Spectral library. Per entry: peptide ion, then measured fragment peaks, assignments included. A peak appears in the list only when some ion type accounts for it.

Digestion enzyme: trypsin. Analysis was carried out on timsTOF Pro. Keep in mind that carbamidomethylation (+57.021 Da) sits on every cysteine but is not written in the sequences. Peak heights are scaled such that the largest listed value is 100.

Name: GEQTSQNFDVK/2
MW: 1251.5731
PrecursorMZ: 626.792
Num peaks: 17
246.178 19 y2
297.122 6 b3-H2O
361.206 24 y3
377.143 19 NFD internal
503.214 5 b5
505.205 11 QNFD internal
508.277 22 y4
605.295 9 y5-NH3
622.314 51 y5
733.351 28 y6-NH3
750.379 26 y6
837.406 100 y7
920.452 11 y8-H2O
938.454 88 y8
1048.506 29 y9-H2O
1049.493 47 y9-NH3
1066.503 10 y9
ID confidence: 99%

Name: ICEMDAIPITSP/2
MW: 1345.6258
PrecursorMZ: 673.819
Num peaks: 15
274.120 30 b2
304.156 9 y3
399.223 9 y4-H2O
431.197 16 MDAI internal
514.284 86 y5
516.204 12 b4-H2O
534.212 9 b4
536.150 28 CEMD internal
631.230 6 b5-H2O
649.230 20 b5
692.273 45 a6
702.257 40 b6-H2O
720.268 89 b6
805.361 41 a7
833.350 100 b7
ID confidence: 99%

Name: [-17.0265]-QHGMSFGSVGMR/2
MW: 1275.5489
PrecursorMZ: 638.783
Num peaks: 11
249.095 32 b2
306.122 21 b3
506.177 15 b5-H2O
524.189 35 b5
606.295 38 y6
630.276 17 prec-NH3(2+)
654.242 15 b6-NH3
753.367 81 y7
840.410 100 y8
971.387 20 b10
1028.459 45 y10
ID confidence: 99%